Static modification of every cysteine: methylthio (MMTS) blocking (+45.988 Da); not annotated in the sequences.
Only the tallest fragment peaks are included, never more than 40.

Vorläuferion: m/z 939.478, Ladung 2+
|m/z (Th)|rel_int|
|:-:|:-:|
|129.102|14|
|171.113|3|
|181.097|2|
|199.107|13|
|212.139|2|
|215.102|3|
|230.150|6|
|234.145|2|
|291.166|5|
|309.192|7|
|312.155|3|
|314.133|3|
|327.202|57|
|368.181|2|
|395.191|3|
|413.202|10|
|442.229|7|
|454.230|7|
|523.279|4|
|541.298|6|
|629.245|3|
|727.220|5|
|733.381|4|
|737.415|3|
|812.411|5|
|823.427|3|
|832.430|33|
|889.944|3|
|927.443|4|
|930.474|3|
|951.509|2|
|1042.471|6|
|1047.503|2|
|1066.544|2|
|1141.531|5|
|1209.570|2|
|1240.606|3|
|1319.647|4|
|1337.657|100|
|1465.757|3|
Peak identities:
m/z 234.145: y2 +SK
m/z 291.166: y3 +G
m/z 454.230: y4 +Y
m/z 812.411: y7 +KTE
m/z 927.443: y8 +D
m/z 1042.471: y9 +D
m/z 1141.531: y10 +V
m/z 1240.606: y11 +V
m/z 1337.657: y12 +P
m/z 1465.757: y13 +K
m/z 733.381: y13²⁺
m/z 832.430: y15²⁺ +PT
m/z 889.944: y16²⁺ +D
m/z 215.102: b2 +VD
m/z 312.155: b3 +P
m/z 413.202: b4 +T
m/z 541.298: b5 +K
m/z 737.415: b7 +PV
m/z 951.509: b9 +VD
m/z 1066.544: b10 +D
m/z 129.102: y1-H2O
m/z 1319.647: y12-H2O
m/z 823.427: y15-H2O²⁺
m/z 395.191: b4-H2O
m/z 523.279: b5-H2O
m/z 930.474: precursor-H2O²⁺
m/z 171.113: internal-PT-CO
m/z 181.097: internal-PT-H2O
m/z 199.107: internal-PT
m/z 212.139: internal-TK-H2O
m/z 230.150: internal-TK
m/z 309.192: internal-PTK-H2O
m/z 314.133: internal-DPT
m/z 327.202: internal-PTK
m/z 442.229: internal-DPTK
Match: VDPTKPVVDDKTEYGSK
Certainty: confident, 99%
Molecular formula: C82H132N20O30
Calculated monoisotopic mass: 1876.9418 Da
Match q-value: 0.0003
Measured neutral mass: 1876.941 Da
Residues whose order the peaks leave open: K11-E13, S16-K17

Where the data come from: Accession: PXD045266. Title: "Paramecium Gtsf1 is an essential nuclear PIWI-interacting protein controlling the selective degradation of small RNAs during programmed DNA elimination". The sample comes from Paramecium triaurelia. Experimental condition: strain: 51; material: whole cells; time: about 1.5 h before onset of autogamy; extract: anti-FLAG immunoprecipitation. Protein cleavage by trypsin. Data were collected on LTQ Orbitrap Elite.